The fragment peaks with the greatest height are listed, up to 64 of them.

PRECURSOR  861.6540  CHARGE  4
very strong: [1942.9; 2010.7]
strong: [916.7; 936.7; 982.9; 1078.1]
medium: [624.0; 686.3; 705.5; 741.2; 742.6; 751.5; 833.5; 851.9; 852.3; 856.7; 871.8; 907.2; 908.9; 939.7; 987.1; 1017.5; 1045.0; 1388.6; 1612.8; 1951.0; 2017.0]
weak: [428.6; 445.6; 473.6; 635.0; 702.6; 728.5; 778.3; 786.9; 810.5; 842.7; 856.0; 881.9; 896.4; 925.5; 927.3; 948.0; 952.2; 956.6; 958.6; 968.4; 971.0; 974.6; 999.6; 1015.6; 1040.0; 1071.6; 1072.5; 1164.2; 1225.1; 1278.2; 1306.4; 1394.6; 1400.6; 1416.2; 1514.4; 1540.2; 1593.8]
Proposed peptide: DVDVAEVHDC(+57.02)FTIAEMMAYENLGFAKPGEGK
How sure: 90%
PTMs: carbamidomethylation on C10
Error: +10.1 ppm
Precursor neutral mass: 3442.587 Da
Residues the ladder does not order: D1-V7, H8-T12, E15-M16, N21-G23, F24-K31
Ion assignments:
m/z 624.0: y12^2
m/z 705.5: y13^2
m/z 728.5: b7
m/z 742.6: b13-18^2
m/z 751.5: b13^2
m/z 786.9: b14^2
m/z 833.5: y8
m/z 916.7: b16^2
m/z 936.7: y17^2
m/z 982.9: b17^2
m/z 1164.2: b20^2
m/z 1388.6: b12
m/z 1593.8: y15-18
m/z 1942.9: y18
m/z 2017.0: b18-18

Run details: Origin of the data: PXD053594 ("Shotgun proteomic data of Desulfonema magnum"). Sample organism: Desulfonema magnum str. Montpellier. Experimental condition: material: cells; medium: benzoate; extract: whole-cell lysate, in-solution tryptic digest (shotgun). Protein digestion was performed with trypsin. Tandem mass spectra were obtained on Bruker Daltonics amaZon series. Fragment masses are of low resolution, good to about 0.5 m/z.